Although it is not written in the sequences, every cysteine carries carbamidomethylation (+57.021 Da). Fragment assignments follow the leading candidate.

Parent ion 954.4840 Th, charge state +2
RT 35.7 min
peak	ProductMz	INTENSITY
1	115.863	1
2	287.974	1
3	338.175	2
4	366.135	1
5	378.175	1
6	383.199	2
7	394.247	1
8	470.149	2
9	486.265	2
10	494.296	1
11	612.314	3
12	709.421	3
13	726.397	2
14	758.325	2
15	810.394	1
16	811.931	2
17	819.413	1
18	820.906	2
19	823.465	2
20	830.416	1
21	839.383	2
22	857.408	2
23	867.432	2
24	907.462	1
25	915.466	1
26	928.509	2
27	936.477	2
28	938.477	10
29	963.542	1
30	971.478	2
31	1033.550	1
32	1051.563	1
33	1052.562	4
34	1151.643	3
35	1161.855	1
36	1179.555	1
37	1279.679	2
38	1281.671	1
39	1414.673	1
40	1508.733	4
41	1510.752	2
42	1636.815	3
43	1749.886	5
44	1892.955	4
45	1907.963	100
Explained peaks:
- y_4, 494.296
- y_7 +DTI, 823.465
- y_8 +D, 938.477
- y_9 +L, 1051.563
- y_11 +EV, 1279.679
- y_14 +GGD, 1508.733
- y_15 +Q, 1636.815
- y_16 +I, 1749.886
- b_8, 758.325
- b_9 +V, 857.408
- b_14, 1414.673
- y_9-H2O, 1033.550
- y_15-NH3++, 810.394
- b_4-NH3, 383.199
- b_9-H2O, 839.383
- p, 1907.963
Proposed peptides:
  GTIQGGDEVLDDTITFVK	99%
Calculated mass: 1906.9524 Da; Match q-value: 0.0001; Protein match: Alpha/beta hydrolase fold-3 domain-containing protein (PDIGIT_LOCUS6426, A0A9W4UFJ6); Position in protein: 312-329; Taxon: Periconia digitata; Precursor neutral mass: 1906.953 Da

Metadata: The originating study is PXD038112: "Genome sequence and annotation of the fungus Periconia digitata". Sample source (organism): Periconia digitata. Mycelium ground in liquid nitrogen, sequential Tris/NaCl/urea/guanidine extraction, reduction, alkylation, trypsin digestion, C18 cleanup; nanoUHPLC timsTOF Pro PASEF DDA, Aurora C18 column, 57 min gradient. The sample: strain: Y3 (CNCM I-4278); material: mycelium. Proteins were digested with trypsin. MS used: timsTOF Pro.